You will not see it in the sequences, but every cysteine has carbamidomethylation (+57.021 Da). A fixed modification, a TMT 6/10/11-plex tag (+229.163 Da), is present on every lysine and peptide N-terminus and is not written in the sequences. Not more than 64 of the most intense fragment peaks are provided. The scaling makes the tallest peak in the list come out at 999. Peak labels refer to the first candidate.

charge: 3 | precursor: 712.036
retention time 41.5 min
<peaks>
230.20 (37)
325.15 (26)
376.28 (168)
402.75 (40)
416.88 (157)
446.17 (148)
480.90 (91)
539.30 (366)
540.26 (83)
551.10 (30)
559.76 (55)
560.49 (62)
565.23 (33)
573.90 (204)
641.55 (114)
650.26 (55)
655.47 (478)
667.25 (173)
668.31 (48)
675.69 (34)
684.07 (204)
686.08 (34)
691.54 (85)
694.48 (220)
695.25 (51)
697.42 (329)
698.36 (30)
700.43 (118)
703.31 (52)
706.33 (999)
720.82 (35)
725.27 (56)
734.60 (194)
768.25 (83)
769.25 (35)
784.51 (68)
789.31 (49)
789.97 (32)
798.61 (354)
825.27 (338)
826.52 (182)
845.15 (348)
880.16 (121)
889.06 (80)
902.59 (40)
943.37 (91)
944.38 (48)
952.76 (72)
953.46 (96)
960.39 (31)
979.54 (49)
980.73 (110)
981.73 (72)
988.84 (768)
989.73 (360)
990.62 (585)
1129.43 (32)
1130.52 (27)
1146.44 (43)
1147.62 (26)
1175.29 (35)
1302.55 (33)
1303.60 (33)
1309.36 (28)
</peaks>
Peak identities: y1 376.28 | b5^2+ 416.88 | b2 446.17 | b6^2+ 480.90 | y2 539.30 | y2 M+1 540.26 | b7^2+ 573.90 | y3-NH3 650.26 | b8^2+ 655.47 | y3 667.25 | y3 M+1 668.31 | b9^2+ 684.07 | b4 703.31 | p-H2O^3+ 706.33 | b10^2+ 734.60 | y4 768.25 | y4 M+1 769.25 | b11^2+ 798.61 | y5 825.27 | y11^2+ 845.15 | b12^2+ 880.16 | y12^2+ 902.59 | b6 960.39 | b7 1146.44 | b7 M+1 1147.62 | y8 1302.55 | y8 M+1 1303.60
Match: TDRTEQWYGTQYK - firm, 99%
Modified residues: only the fixed ones
Elemental formula: C90[13C]8H146N22[15N]2O29
Cleavages seen: 11 of 12
Protein's organism: Mus musculus
Precursor neutral mass: 2133.086 Da

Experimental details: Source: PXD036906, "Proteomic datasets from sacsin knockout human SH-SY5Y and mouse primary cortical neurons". Organism(s): Mus musculus. The digesting enzyme was trypsin. The method of fragmentation was CID. Fragment tolerance: 0.5 m/z.